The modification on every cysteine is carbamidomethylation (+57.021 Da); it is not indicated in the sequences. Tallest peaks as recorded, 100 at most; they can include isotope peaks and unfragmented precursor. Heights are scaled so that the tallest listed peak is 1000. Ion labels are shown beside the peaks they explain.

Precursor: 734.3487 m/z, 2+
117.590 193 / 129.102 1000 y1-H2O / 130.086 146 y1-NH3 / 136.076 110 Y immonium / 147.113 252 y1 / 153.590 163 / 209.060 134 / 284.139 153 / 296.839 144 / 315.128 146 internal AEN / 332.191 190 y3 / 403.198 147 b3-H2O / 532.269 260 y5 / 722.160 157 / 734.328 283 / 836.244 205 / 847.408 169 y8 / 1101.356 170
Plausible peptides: {"KYEEALSDAENAK": "very likely"}
PTMs: none
Formula: C62H98N16O25
Theoretical neutral mass: 1466.6889 Da
Intensity explained: 60%
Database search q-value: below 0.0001
Protein match: Uncharacterized protein (NITMOv2_0954, A0A0K2G8V4)
Organism: Nitrospira moscoviensis
Residues the ladder does not order: K1-A5, L6-D8, A9-E10, N11-A12

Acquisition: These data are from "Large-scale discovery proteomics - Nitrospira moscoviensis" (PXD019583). Organism(s): Nitrospira moscoviensis. The sample: run type: fraction series; strain: M-1; genome: NZ_CP011801.1; material: cells; medium: NOB mineral salts medium with nitrite; setting: membrane bioreactor, steady state; extract: soluble protein fraction, high pH reversed-phase fractionated; fraction: high pH fraction 8. Digestion of the proteins employed trypsin. MS used: Q Exactive.